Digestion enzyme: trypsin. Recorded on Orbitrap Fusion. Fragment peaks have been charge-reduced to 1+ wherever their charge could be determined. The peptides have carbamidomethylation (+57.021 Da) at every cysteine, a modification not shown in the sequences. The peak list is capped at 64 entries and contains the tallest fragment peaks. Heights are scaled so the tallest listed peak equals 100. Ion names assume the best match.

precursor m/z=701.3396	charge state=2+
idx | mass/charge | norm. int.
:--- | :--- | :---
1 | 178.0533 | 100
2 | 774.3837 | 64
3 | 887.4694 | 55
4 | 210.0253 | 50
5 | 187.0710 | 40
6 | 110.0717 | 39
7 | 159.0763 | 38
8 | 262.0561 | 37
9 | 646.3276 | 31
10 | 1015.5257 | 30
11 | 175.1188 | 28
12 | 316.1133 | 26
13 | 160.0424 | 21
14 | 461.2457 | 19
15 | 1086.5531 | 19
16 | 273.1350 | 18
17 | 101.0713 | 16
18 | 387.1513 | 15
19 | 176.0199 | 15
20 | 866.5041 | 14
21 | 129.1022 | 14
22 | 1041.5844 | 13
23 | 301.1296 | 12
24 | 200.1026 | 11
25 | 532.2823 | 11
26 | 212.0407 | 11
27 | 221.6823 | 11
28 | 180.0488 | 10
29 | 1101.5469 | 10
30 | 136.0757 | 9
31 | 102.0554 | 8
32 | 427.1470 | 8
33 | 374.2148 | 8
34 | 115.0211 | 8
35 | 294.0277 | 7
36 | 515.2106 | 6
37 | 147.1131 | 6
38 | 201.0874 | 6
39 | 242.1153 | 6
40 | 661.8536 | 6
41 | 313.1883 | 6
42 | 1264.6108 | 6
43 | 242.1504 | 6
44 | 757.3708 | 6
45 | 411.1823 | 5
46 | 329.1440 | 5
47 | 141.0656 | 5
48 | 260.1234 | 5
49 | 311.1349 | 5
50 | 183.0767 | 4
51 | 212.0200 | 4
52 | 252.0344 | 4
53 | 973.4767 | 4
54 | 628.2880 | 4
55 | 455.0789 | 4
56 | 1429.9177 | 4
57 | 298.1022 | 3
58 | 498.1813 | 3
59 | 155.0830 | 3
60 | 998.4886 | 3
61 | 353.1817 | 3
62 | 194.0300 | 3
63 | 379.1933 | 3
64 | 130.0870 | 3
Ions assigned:
101.0713 imm(Q)
102.0554 imm(E)
159.0763 a2+
175.1188 y1+
183.0767 int AE-H2O
187.0710 b2+
200.1026 int AQ
201.0874 int AE
242.1504 int QL
298.1022 b3-H2O+
311.1349 int EAQ-H2O
313.1883 int AQL
316.1133 b3+
329.1440 int EAQ
374.2148 y3+
387.1513 b4+
461.2457 y4+
498.1813 b5-NH3+
515.2106 b5+
532.2823 y5+
628.2880 b6+
646.3276 y6+
774.3837 y7+
887.4694 y8+
1015.5257 y9+
1086.5531 y10+
First choice: N[Deamidated]AEAQLQNASAQR, probability 98%
Modified residues: deamidation on N1; Explained intensity: 49%; Cleavages seen: 10 of 12; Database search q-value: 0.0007; Order taken from the database: N1-A2, A11-Q12